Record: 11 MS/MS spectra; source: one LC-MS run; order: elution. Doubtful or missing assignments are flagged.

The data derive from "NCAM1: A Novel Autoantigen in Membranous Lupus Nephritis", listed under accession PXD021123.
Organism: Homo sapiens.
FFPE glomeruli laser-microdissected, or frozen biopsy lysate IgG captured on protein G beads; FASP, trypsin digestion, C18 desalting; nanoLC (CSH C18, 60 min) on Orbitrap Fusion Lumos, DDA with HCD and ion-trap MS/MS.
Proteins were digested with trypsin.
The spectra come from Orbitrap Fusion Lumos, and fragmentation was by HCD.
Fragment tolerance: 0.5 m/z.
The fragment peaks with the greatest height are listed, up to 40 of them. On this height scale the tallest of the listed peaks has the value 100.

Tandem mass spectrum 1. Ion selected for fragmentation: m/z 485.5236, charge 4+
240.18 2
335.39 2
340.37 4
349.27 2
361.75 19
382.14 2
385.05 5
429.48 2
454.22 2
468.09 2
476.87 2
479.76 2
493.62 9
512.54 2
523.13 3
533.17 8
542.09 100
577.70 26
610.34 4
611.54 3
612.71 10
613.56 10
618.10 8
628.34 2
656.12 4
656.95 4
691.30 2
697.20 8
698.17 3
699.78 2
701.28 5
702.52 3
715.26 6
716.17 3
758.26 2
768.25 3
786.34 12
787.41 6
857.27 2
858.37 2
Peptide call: K(me)PLTSSSAAPQRPISTQR, 0.85
Calculated monoisotopic mass: 1938.0647 Da | Precursor error: +0.3 ppm | Taxon: Homo sapiens
Peak annotations: y6 (701.28) | y8^2 (493.62) | y9^3 (361.75) | y10^2 (577.70) | y11^2 (612.71) | y13^2 (699.78) | b2 (240.18) | b4 (454.22) | b6 (628.34) | b7 (715.26) | b8 (786.34) | b6-H2O (610.34) | y9^2 or b11^2 (542.09) | b7 M+1 (716.17) | b8 M+1 (787.41)

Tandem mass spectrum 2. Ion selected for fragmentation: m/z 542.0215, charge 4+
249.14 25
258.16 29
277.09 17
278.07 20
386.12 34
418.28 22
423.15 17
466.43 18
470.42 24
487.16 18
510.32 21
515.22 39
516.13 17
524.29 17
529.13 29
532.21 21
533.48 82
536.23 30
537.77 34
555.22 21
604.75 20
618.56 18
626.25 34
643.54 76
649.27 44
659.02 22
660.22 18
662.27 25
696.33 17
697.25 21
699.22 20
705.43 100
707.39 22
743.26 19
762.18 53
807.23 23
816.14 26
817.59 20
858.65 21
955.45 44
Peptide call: unidentified

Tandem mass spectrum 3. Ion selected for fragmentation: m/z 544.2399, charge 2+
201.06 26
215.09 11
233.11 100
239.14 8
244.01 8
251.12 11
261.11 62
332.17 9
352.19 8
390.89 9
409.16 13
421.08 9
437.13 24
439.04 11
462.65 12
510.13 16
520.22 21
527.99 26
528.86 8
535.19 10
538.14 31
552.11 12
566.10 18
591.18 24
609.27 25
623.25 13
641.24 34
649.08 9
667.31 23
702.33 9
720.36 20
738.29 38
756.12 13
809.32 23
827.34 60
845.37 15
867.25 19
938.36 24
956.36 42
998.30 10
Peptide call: MEADIHTAEA, 0.99
Calculated monoisotopic mass: 1086.4652 Da | Precursor error: +0.1 ppm | Taxon: Homo sapiens
Peak annotations: y5 (527.99) | y6 (641.24) | y7 (756.12) | y8 (827.34) | y9 (956.36) | b2 (261.11) | b3 (332.17) | b9 (998.30) | y2-H2O (201.06) | y5-H2O (510.13) | y6-H2O (623.25) | y8-H2O (809.32) | y9-H2O (938.36) | a2 (233.11) | y4 or b7-H2O^2 (390.89) | prec-H2O^2 (535.19) | y5 M+1 (528.86)

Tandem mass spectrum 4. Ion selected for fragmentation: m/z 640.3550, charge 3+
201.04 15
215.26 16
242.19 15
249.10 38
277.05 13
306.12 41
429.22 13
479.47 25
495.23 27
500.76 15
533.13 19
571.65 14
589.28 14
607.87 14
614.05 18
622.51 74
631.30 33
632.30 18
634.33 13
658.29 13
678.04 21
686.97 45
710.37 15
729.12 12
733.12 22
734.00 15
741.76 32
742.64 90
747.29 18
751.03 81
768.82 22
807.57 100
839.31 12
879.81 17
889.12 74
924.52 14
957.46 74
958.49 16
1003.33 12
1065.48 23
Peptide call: AAYLQETGKPLDETLK(me)K, 0.60; AAYLQETGKPLDETLKK(me), 0.15; AAYLQETGKPLDE(me)TLKK, 0.10
The fragments leave the site open.
Taxon: Homo sapiens
Peak annotations under the best match: y6 (747.29) | y8 (957.46) | y8^2 (479.47) | y10^2 (571.65) | y11^2 (622.51) | y12^2 (686.97) | y13^2 (751.03) | y14^2 (807.57) | y15^2 (889.12) | y16^2 (924.52) | b3 (306.12) | y12-H2O^2 (678.04) | b6-H2O (658.29) | prec-H2O^3 (634.33) | y8 M+1 (958.49)

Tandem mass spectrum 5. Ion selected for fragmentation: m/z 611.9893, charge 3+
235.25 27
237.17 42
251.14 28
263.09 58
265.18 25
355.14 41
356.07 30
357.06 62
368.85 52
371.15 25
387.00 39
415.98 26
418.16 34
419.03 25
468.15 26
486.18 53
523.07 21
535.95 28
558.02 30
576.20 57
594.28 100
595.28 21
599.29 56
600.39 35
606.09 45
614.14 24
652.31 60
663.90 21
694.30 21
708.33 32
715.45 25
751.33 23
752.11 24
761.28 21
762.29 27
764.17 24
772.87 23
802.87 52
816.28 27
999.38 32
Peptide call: unidentified

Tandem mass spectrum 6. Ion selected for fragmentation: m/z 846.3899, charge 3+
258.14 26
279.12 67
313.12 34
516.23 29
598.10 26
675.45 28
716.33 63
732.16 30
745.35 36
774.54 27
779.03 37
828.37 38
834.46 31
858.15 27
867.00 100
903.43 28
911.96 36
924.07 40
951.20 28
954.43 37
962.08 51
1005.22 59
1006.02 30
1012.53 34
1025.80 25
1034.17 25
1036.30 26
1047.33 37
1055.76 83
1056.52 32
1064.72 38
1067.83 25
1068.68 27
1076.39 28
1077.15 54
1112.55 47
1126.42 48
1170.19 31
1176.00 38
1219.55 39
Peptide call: GGGGGDAGGSGDAGGAGGRAGRAGAQAGGGHR isolated at M+1, 0.50
Peak annotations: y26^2 (1068.68) | y27^2 (1126.42) | b22^2 (828.37) | b28^2 (1055.76) | a5 (258.14) | y12-H2O or b29-NH3^2 (1076.39)

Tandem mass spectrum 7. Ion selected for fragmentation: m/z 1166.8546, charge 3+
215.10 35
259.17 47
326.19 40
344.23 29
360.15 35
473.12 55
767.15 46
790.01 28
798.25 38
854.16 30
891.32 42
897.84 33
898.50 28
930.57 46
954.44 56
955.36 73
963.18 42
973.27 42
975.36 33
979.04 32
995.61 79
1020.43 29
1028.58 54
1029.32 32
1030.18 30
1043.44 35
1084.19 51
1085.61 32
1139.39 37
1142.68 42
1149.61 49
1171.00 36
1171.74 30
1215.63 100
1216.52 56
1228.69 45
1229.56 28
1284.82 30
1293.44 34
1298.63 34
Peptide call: LTEELQTVEN(deam)GYHDNPTLEVMETSSEM(ox)QEK, 0.80; LTEELQTVENGYHDN(deam)PTLEVMETSSEM(ox)QEK, 0.05
The fragments leave the site open.
Taxon: Homo sapiens
Peak annotations under the best match: y6 (767.15) | y7 (854.16) | y8 (955.36) | y9 (1084.19) | y20^2 (1171.00) | y21^2 (1228.69) | y22^2 (1293.44) | b2 (215.10) | b3 (344.23) | b4 (473.12) | b9 (1043.44) | b18^2 (1028.58) | y22-NH3^2 (1284.82) | b18-NH3^2 (1020.43) | y19^2 or b20^2 (1142.68) | b11 or y10 (1215.63)

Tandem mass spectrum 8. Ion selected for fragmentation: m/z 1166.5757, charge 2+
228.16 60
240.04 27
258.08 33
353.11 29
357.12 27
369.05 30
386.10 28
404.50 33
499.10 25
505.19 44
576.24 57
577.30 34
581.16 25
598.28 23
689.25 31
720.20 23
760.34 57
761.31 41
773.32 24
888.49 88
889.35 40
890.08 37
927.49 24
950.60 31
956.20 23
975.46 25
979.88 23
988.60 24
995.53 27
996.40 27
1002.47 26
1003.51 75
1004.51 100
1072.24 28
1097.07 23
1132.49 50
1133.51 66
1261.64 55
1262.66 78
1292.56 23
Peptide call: VQEQLSSLWEEN(deam)QALATQTR, 0.90; VQEQLSSLWEENQ(deam)ALATQTR, 0.10
The fragments leave the site open.
Calculated monoisotopic mass: 2331.1343 Da | Precursor error: +1.1 ppm | Taxon: Homo sapiens
Peak annotations under the best match: y4 (505.19) | y5 (576.24) | y6 (689.25) | y7 (760.34) | y8 (888.49) | y9 (1003.51) | y10 (1132.49) | y11 (1261.64) | y17^2 (988.60) | b2 (228.16) | b3 (357.12) | b5 (598.28) | y3-H2O (386.10) | b5-NH3 (581.16) | y8 M+1 (889.35)

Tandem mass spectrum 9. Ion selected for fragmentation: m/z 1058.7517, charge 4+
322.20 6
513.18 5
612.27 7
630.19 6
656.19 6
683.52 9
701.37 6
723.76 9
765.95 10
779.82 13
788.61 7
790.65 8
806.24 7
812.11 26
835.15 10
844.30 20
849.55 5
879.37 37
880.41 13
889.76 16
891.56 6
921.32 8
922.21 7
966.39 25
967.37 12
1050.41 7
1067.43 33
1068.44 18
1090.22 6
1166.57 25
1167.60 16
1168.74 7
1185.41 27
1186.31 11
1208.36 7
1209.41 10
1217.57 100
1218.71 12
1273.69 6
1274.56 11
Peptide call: TPFVTHPGYDTGN(deam)GIQLPGTSGQQPSVGQQM(ox)IFEEHGFR, 0.60; TPFVTHPGYDTGNGIQLPGTSGQQPSVGQQ(deam)M(ox)IFEEHGFR, 0.05; TPFVTHPGYDTGNGIQLPGTSGQQPSVGQ(deam)QM(ox)IFEEHGFR, 0.05
The fragments leave the site open.
Peak annotations under the best match: y2 (322.20) | y7 (921.32) | y15^2 (889.76) | y22^2 (1217.57) | y22^3 (812.11) | y23^3 (849.55) | b6 (683.52) | b14^2 (723.76) | b16^2 (844.30) | b15^2 or y21^3 (779.82)

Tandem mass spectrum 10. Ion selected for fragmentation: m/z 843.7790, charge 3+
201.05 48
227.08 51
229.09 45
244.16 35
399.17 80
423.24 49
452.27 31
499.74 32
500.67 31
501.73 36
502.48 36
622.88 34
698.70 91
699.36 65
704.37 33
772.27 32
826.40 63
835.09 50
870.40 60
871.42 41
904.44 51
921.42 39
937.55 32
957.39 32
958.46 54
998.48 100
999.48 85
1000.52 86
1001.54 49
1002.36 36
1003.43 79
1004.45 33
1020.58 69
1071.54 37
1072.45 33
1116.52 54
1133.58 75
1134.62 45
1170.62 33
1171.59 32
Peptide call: Q(deam)AAVDHINAVIPEGDPENTLLALK, 0.75; QAAVDHIN(deam)AVIPEGDPENTLLALK, 0.15
The fragments leave the site open.
Taxon: Homo sapiens
Peak annotations under the best match: y9 (998.48) | y11 (1170.62) | y13^2 (698.70) | b2 (201.05) | b9 (921.42) | b10 (1020.58) | b11 (1133.58) | a3 (244.16) | b11 M+1 (1134.62)

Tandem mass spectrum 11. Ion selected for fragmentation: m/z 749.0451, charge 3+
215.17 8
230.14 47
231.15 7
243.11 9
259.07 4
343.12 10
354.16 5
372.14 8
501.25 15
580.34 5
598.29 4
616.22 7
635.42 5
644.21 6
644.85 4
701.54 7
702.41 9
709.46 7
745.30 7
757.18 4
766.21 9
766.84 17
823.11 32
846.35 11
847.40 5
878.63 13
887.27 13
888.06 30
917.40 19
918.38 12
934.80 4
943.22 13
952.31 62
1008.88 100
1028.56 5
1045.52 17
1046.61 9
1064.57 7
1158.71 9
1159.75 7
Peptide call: TQLEELEDELQATEDAK(me)LR, 0.85
Calculated monoisotopic mass: 2244.1121 Da | Precursor error: +0.6 ppm
Peak annotations: y4 (501.25) | y5 (616.22) | y6 (745.30) | y7 (846.35) | y8 (917.40) | y9 (1045.52) | y10 (1158.71) | y11^2 (644.21) | y13^2 (766.84) | y14^2 (823.11) | y15^2 (887.27) | y16^2 (952.31) | y17^2 (1008.88) | b2 (230.14) | b3 (343.12) | y5-H2O (598.29) | y11-H2O^2 (635.42) | y7 M+1 (847.40) | y8 M+1 (918.38) | y9 M+1 (1046.61) | y10 M+1 (1159.75)